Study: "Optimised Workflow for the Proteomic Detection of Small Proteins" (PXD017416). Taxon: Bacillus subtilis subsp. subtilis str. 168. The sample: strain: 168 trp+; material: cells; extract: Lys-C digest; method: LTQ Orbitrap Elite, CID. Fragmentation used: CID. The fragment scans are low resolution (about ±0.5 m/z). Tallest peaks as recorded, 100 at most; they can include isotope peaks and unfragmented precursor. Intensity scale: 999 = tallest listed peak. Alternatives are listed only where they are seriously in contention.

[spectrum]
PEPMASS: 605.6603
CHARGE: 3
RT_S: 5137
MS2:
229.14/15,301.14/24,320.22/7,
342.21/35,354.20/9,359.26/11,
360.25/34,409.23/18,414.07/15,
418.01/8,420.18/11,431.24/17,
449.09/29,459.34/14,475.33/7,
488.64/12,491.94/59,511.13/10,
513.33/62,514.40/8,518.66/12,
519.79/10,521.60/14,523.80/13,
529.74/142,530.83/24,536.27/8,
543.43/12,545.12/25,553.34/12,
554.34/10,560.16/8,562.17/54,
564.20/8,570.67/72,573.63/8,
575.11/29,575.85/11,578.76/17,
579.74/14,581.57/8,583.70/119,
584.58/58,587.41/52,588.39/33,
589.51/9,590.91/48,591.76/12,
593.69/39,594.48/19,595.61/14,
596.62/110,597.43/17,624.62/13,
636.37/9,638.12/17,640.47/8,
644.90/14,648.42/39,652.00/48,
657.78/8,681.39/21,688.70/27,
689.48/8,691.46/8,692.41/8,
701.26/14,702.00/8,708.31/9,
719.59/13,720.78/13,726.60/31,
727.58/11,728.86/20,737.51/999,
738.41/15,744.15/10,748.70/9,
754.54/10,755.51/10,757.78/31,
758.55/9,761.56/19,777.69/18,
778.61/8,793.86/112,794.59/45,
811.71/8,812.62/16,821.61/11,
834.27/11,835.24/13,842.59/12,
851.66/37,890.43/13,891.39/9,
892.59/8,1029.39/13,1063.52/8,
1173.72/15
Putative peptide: LDIPEDRSYNVVIPGK (99%)
Modified residues: none
Error: +0.9 ppm
Intensity explained: 47%
Bonds covered: 6 of 15
Source protein: Beta sliding clamp (dnaN, P05649)
Residues: 191-206
Organism: Bacillus subtilis
Observed mass: 1813.959 Da
Stretches of unproven order: P4-Y9, N10-V11, V12-I13, P14-K16
Peak assignments: 301.14 y3, 513.33 y5, 726.60 y7, 737.51 y13++, 793.86 y14++, 529.74 y14+++, 851.66 y15++, 342.21 b3, 652.00 b11++, 757.78 b13++, 514.40 y5 iso1, 727.58 y7 iso1